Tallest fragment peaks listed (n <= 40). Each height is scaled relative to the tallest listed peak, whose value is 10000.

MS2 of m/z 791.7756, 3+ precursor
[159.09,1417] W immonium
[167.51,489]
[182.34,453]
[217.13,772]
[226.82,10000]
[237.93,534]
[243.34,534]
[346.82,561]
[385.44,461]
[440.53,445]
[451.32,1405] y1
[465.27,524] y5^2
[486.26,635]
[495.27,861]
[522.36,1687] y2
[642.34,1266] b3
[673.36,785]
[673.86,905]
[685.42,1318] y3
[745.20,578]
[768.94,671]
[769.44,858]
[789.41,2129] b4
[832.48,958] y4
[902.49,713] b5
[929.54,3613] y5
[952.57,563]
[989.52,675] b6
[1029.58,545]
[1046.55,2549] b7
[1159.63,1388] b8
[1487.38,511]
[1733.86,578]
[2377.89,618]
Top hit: [TMTpro]-SSYFLSGIWVPFYAK[TMTpro] (confident)
Chemical formula: C105[13C]14H171N19[15N]4O27
Taxon: Bdellovibrio bacteriovorus
Order not fixed by the main ion series: S1-Y3, W9-V10

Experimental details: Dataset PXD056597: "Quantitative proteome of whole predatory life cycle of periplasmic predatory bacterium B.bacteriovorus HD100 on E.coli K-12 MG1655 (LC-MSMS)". Sample organism: Bdellovibrio bacteriovorus HD100. Recorded for this sample: strain: HD100 and K-12 MG1655; material: cell pellet; genotype: wild type; medium: Ca/HEPES buffer. The enzyme used for digestion was trypsin. Source instrument: Orbitrap Fusion Lumos.